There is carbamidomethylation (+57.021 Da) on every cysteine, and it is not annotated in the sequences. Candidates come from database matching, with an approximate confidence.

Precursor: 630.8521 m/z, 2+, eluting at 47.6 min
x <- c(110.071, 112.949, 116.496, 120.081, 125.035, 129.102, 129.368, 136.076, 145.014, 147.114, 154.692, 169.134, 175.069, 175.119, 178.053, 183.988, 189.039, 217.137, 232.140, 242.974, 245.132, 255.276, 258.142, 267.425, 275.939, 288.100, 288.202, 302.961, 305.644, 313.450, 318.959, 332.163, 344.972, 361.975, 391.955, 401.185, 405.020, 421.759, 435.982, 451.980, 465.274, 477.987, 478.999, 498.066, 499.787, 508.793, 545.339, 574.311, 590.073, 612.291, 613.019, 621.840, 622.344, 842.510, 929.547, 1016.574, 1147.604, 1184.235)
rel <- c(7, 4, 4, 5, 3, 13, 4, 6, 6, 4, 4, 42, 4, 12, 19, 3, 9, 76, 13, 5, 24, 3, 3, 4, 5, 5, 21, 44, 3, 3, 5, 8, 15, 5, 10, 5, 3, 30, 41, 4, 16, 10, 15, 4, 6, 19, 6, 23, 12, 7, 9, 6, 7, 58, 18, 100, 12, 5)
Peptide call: IMSSPLSKELR
Posterior probability: 0.99
Runners-up: none
Mods: none
Backbone bonds with an ion: 7 of 10
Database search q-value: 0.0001
Measured neutral mass: 1259.690 Da
Stretches of unproven order: P5-S7, K8-E9
Annotation: 175.119: y1; 288.202: y2; 545.339: y4; 842.510: y7; 421.759: y7(2+); 929.547: y8; 465.274: y8(2+); 1016.574: y9; 508.793: y9(2+); 1147.604: y10; 574.311: y10(2+); 245.132: b2; 332.163: b3; 499.787: y9-18(2+); 401.185: b4-18; 217.137: a2; 621.840: parent-18(2+); 622.344: parent-17(2+); 258.142: KE internal

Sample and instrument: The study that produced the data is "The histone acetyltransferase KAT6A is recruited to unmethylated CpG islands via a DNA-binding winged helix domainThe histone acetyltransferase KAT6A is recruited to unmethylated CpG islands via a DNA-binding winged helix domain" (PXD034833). Sample: Homo sapiens. Experimental condition: strain: HEK293; material: cells; extract: FLAG immunoprecipitation. Cleavage enzyme: trypsin. Fragment spectra were generated by HCD and measured on Q Exactive HF.